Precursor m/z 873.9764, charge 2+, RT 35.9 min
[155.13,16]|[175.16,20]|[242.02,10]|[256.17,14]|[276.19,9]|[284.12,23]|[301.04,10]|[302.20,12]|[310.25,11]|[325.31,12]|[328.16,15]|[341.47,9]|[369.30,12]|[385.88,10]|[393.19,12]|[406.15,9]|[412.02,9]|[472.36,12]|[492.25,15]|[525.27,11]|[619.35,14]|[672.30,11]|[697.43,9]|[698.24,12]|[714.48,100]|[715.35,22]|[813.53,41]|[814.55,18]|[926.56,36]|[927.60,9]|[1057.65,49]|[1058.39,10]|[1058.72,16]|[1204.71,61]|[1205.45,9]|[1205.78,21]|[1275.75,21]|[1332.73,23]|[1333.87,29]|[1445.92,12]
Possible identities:
1. ATELGAFMLVPLVTER (99%)
Calculated monoisotopic mass: 1745.9386 Da
Mass error: -0.2 ppm
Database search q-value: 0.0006
Protein match: 16S rRNA (uracil(1498)-N(3))-methyltransferase (CHLRE_03g175800v5, A0A2K3DXF2)
Location: 268-283
Neutral mass: 1745.938 Da
Order taken from the database: A1-E3, P11-E15
Annotation: 155.13 = b2-H2O; 175.16 = y1; 284.12 = b3-H2O; 302.20 = b3; 472.36 = b5; 525.27 = b6-H2O; 672.30 = b7-H2O; 697.43 = y6-NH3; 714.48 = y6; 715.35 = y6 isotope; 813.53 = y7; 814.55 = y7 isotope; 926.56 = y8; 927.60 = y8 isotope; 1057.65 = y9; 1204.71 = y10; 1275.75 = y11; 1332.73 = y12; 1445.92 = y13

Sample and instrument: Species sampled: Chlamydomonas reinhardtii. Conditions of this sample: material: cells; genotype: expressing Venus-3xFLAG-tagged chloroplast protein; treatment: anti-FLAG affinity purification; medium: TP medium, air bubbling, 150 umol photons m-2 s-1 light; extract: FLAG pull-down eluate, in-gel tryptic digest. Peptides were generated by digestion with trypsin. Spectrometer: Orbitrap Fusion Lumos. Fragment masses are of low resolution, good to about 0.5 m/z.